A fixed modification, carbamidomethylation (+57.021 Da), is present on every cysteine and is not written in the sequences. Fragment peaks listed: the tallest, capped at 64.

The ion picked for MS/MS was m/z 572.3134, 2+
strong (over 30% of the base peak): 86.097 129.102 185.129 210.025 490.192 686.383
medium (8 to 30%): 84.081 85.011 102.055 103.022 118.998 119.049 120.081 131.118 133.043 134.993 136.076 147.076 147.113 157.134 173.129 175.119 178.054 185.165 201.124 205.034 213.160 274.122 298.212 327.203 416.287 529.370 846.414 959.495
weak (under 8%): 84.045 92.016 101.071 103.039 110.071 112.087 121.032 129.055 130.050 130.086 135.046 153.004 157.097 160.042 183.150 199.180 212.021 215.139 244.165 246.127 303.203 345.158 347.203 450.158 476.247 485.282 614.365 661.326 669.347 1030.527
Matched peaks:
84.045  Imm-E-H2O
86.097  Imm-L/I
102.055  Imm-E
112.087  Imm-R-NH3
133.043  Imm-C(cam)
157.134  a2+
175.119  y1+
185.129  b2+
298.212  b3+
345.158  internal ALC
347.203  y3+
476.247  y4+
686.383  y6+
846.414  y7+
959.495  y8+
1030.527  y9+
Rank 1: IALCPLEATR [almost certain]
Theoretical neutral mass: 1142.6118 Da
Precursor error: +0.4 ppm
Share of listed intensity explained: 39%
Cleavages seen: 7 of 9
Protein's organism: Saccharomyces cerevisiae
Precursor neutral mass: 1142.612 Da

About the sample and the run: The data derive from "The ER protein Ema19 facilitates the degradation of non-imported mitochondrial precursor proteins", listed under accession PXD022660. The study's record names Chlamydomonas reinhardtii and Saccharomyces cerevisiae. Sample details: material: cell lysate; medium: full medium with 2% glucose; extract: GFP-Trap co-immunoprecipitation, on-bead tryptic digest. The sample was digested using trypsin. Instrument for these spectra: Q Exactive HF. Processing: isotope clusters collapsed and converted to charge 1; other peaks left as measured.